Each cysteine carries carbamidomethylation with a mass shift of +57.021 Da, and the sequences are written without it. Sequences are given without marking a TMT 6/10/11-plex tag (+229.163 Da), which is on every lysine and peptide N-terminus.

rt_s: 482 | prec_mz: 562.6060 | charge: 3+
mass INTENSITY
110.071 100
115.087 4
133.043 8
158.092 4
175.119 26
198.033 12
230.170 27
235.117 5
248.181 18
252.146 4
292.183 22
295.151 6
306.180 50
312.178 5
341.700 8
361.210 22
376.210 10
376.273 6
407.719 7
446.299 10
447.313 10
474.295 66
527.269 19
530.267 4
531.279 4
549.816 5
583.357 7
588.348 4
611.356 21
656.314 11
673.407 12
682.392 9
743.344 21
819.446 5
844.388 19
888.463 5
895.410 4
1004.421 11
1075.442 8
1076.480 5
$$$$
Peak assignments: 175.119 is y1; 312.178 is y2; 527.269 is y5; 656.314 is y6; 743.344 is y7; 844.388 is y8; 1004.421 is y9; 361.210 is b1; 474.295 is b2; 611.356 is b3; 306.180 is b3 2+; 682.392 is b4; 341.700 is b4 2+; 158.092 is y1-NH3; 295.151 is y2-NH3; 446.299 is a2; 583.357 is a3; 110.071 is imm H; 133.043 is imm C(cam); 230.170 is cleaved tag
Top candidate: MLHACTSEGSAHR (99%)
Modifications: only the fixed ones
Precursor error: -0.9 ppm
Backbone bonds with an ion: 10 of 12
Species: Homo sapiens
Measured neutral mass: 1684.796 Da
Order not fixed by the main ion series: G9-A11

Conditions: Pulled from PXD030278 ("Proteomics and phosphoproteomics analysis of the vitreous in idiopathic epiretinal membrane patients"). Biological source: Homo sapiens. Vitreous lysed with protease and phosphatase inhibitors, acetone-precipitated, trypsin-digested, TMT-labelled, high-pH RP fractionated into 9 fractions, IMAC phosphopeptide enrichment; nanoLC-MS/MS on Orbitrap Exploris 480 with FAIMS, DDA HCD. The peptides come from proteins digested with trypsin. Instrument: Orbitrap Exploris 480; fragmentation: HCD.